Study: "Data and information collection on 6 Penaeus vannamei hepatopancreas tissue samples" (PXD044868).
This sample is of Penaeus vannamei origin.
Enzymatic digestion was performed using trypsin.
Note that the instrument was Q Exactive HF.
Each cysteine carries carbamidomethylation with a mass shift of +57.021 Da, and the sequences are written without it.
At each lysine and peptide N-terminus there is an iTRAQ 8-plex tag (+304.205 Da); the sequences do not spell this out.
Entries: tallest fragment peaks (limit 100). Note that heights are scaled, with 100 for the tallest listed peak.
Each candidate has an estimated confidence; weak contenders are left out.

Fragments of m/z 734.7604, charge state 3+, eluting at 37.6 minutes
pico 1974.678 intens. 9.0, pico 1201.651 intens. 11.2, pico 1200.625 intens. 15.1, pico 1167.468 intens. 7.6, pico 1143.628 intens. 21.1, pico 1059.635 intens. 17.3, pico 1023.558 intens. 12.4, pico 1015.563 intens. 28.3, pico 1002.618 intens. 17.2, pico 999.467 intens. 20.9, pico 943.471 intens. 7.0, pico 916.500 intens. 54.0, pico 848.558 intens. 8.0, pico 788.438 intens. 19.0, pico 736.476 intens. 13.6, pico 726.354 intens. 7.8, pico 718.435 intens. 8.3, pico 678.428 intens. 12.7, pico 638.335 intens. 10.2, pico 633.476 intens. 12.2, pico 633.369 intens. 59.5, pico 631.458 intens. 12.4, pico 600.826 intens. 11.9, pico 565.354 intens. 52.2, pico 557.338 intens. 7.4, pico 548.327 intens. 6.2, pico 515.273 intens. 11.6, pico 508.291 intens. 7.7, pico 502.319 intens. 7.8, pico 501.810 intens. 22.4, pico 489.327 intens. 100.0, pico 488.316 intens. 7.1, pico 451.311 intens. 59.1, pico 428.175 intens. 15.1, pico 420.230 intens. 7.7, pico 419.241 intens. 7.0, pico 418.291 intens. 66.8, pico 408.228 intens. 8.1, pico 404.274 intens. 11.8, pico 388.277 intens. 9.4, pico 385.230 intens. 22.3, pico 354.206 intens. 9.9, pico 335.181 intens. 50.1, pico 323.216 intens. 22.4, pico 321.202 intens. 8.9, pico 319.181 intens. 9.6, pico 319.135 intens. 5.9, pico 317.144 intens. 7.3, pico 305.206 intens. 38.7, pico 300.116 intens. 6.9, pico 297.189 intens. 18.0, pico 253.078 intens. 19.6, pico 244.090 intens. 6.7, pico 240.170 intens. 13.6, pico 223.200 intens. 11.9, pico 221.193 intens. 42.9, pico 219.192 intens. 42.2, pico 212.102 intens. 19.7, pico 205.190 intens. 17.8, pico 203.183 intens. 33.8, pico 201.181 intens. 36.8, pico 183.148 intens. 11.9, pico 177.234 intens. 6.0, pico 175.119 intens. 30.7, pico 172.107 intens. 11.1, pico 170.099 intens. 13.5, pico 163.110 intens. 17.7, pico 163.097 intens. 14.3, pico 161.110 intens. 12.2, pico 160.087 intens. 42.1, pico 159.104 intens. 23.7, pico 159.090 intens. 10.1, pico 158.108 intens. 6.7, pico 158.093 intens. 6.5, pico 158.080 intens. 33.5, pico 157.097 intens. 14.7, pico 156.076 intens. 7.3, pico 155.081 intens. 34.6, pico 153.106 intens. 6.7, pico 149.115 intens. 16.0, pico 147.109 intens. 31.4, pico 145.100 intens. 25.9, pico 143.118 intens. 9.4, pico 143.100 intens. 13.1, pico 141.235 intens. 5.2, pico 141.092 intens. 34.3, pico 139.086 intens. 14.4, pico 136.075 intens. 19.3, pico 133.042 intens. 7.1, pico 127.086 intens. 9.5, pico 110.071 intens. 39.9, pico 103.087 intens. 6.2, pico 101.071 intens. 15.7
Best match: LAPSDQVQGPGIGINK [99%]
Mods: only the fixed ones
Elemental formula: C83[13C]14H164N26[15N]2O29
Error: -1.6 ppm
Share of listed intensity explained: 31%
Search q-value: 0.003
Source protein: Aminopeptidase (C7M84_014558, A0A423ST31)
Location: 156-171
Protein's organism: Penaeus vannamei
Interpreted peaks: 451.311 = y1 +K, 565.354 = y2 +N, 678.428 = y3 +I, 848.558 = y5 +IG, 1002.618 = y7 +PG, 501.810 = y7(2+), 1059.635 = y8 +G, 418.291 = b1 +L, 489.327 = b2 +A, 788.438 = b5 +PSD, 916.500 = b6 +Q, 1015.563 = b7 +V, 1143.628 = b8 +Q, 1200.625 = b9 +G, 548.327 = y2-17, 718.435 = y4-17, 212.102 = internal-GPG, 300.116 = internal-PSD, 428.175 = internal-PSDQ, 101.071 = Q immonium